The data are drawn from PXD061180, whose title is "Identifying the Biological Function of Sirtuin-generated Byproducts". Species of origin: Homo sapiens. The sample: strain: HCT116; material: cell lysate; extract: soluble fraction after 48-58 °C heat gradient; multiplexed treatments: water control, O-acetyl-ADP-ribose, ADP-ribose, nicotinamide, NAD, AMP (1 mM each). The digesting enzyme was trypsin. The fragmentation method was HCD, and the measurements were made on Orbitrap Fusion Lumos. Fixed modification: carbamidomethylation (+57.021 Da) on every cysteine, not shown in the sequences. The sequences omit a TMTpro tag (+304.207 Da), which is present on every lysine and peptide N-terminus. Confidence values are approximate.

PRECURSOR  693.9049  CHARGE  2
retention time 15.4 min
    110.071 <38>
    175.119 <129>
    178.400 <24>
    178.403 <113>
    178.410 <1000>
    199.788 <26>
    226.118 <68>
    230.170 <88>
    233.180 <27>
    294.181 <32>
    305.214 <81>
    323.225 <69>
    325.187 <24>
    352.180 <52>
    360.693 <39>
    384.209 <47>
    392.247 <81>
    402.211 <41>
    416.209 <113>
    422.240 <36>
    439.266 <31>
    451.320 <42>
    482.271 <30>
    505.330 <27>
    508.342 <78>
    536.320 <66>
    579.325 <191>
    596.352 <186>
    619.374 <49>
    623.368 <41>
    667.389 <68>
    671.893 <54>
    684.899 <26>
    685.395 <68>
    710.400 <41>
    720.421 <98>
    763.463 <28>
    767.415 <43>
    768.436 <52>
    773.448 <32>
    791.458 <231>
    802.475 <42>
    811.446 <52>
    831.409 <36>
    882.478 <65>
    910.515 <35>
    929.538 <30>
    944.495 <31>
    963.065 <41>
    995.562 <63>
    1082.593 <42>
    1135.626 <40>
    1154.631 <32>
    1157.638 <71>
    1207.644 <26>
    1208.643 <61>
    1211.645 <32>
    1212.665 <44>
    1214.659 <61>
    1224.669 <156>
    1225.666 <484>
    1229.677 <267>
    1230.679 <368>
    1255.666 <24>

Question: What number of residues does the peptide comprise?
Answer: The peptide is 10 residues long.

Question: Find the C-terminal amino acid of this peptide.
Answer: The residue is arginine (R).

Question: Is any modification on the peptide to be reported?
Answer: None.

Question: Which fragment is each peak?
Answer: y1 +R (175.119) | y5 (596.352) | y6 +A (667.389) | y7 +T (768.436) | y8 +N (882.478) | y9 +L (995.562) | b1 +S (392.247) | b2 +L (505.330) | b3 +N (619.374) | b4 +T (720.421) | b5 +A (791.458) | y4-NH3 (482.271) | y5-NH3 (579.325) | b5-H2O (773.448) | a5 (763.463) | p-H2O²⁺ (684.899) | p-NH3²⁺ (685.395) | internal PPV (294.181) | internal PVQ (325.187) | internal PPVQ (422.240) | intact tag (305.214)

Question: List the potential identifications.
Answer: SLNTAPPVQR
Probability correct: 99%
Close rivals: none in contention

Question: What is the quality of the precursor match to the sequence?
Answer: The computed m/z is 693.9049; the error is therefore +0.1 ppm.

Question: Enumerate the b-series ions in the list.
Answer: b1, b2, b3, b4 and b5.

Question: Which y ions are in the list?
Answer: y1, y5, y6, y7, y8 and y9.

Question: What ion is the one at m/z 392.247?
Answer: mz=392.247; ion=b1; description=the first residue (S), charge 1+